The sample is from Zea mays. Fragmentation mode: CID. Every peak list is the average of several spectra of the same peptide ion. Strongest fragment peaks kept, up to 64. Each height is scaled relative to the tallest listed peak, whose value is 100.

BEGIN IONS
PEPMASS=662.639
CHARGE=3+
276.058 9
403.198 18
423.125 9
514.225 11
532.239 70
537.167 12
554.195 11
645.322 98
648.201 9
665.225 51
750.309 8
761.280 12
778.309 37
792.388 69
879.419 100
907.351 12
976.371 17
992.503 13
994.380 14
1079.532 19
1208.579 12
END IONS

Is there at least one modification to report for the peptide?
Yes. On the peptide: carbamidomethylation on C2.

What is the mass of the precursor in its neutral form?
That works out to 1984.895 Da: (m/z − 1.00728) × 3.

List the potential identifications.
{"DC(cam)FNQIESLSFLENNR": "99%"}

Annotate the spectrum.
{"276.058": "b2", "403.198": "y3", "423.125": "b3", "514.225": "y4-H2O", "532.239": "y4", "537.167": "b4", "645.322": "y5", "648.201": "b5-NH3", "665.225": "b5", "750.309": "a6", "761.280": "b6-NH3", "778.309": "b6", "792.388": "y6", "879.419": "y7", "907.351": "b7", "976.371": "b8-H2O", "992.503": "y8", "994.380": "b8", "1079.532": "y9", "1208.579": "y10"}

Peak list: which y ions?
y3, y4, y5, y6, y7, y8, y9 and y10.

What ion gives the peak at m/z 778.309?
Ion: b6. m/z: 778.309. Corresponds to the first 6 residues (DCFNQI), charge 1+.

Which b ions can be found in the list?
b2, b3, b4, b5, b6, b7 and b8.